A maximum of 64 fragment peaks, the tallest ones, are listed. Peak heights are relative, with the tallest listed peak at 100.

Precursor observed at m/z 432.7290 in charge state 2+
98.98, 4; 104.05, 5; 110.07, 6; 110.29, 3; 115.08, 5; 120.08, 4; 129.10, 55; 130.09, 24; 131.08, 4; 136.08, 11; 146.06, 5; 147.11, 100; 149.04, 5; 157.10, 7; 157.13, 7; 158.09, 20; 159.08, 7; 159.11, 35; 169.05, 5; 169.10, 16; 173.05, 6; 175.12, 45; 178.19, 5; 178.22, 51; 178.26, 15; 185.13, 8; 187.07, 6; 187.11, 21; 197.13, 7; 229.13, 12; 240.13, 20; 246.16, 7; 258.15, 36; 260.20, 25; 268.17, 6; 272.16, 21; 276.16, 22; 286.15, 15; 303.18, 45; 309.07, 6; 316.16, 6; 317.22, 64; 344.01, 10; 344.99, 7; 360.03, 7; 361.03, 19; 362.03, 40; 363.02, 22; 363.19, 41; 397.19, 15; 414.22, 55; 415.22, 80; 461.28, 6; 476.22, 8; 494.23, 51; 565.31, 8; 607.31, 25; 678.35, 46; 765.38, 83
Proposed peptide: VSAIMSEK - 0.99
Precursor mass error: +1.4 ppm
Explained intensity: 49%
Cleavages seen: 7 of 7
From protein: Uncharacterized protein (I4F81_000665, A0ACC3BKN2)
Residues: 175-182
Neutral mass: 863.443 Da
Order taken from the database: none
Matched peaks:
98.98, 4 = ?; 104.05, 5 = imm(M); 110.07, 6 = ?; 110.29, 3 = ?; 115.08, 5 = ?; 120.08, 4 = ?; 129.10, 55 = y1-18; 130.09, 24 = y1-17; 131.08, 4 = int SA-28; 136.08, 11 = ?; 146.06, 5 = ?; 147.11, 100 = y1; 149.04, 5 = ?; 157.10, 7 = ?; 157.13, 7 = int AI-28; 158.09, 20 = ?; 159.08, 7 = int SA; 159.11, 35 = a2; 169.05, 5 = ?; 169.10, 16 = b2-18; 173.05, 6 = ?; 175.12, 45 = ?; 178.19, 5 = ?; 178.22, 51 = ?; 178.26, 15 = ?; 185.13, 8 = int AI; 187.07, 6 = ?; 187.11, 21 = b2; 197.13, 7 = ?; 229.13, 12 = ?; 240.13, 20 = b3-18; 246.16, 7 = ?; 258.15, 36 = b3; 260.20, 25 = ?; 268.17, 6 = ?; 272.16, 21 = int SAI; 276.16, 22 = y2; 286.15, 15 = ?; 303.18, 45 = ?; 309.07, 6 = ?; 316.16, 6 = ?; 317.22, 64 = ?; 344.01, 10 = ?; 344.99, 7 = ?; 360.03, 7 = ?; 361.03, 19 = ?; 362.03, 40 = ?; 363.02, 22 = ?; 363.19, 41 = y3; 397.19, 15 = ?; 414.22, 55 = ?; 415.22, 80 = ?; 461.28, 6 = ?; 476.22, 8 = y4-18; 494.23, 51 = y4; 565.31, 8 = ?; 607.31, 25 = y5; 678.35, 46 = y6; 765.38, 83 = y7

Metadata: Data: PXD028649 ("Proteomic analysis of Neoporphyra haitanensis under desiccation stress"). Derived from Pyropia haitanensis. Proteins were proteolysed with trypsin. The spectra come from Orbitrap Fusion Lumos, and fragmentation was by HCD.